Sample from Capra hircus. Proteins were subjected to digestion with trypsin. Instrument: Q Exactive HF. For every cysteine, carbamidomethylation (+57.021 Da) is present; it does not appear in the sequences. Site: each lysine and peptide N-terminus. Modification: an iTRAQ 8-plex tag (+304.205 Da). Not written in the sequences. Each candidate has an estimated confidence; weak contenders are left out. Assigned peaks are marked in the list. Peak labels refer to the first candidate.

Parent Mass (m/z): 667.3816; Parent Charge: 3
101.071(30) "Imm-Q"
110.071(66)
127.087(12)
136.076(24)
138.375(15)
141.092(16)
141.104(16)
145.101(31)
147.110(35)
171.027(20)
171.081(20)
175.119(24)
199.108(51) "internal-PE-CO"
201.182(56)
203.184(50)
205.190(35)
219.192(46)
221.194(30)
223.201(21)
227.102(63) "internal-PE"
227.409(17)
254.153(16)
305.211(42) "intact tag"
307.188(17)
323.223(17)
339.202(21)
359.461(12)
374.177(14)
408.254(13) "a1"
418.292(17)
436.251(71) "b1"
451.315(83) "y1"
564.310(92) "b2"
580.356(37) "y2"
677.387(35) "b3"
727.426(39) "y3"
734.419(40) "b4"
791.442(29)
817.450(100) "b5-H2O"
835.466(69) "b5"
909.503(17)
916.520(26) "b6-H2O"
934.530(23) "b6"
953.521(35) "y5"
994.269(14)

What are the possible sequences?
MQLGTVLPEFEK
Assignment confidence: secure

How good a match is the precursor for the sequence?
The expected m/z is 667.3831, making the error -2.2 ppm.

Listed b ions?
b1, b2, b3, b4, b5 and b6.

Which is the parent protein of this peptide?
Solute carrier family 25 member 16 (SLC25A16, A0A452EIW6), residues 266 to 277 (other genes whose proteins hold it: 2).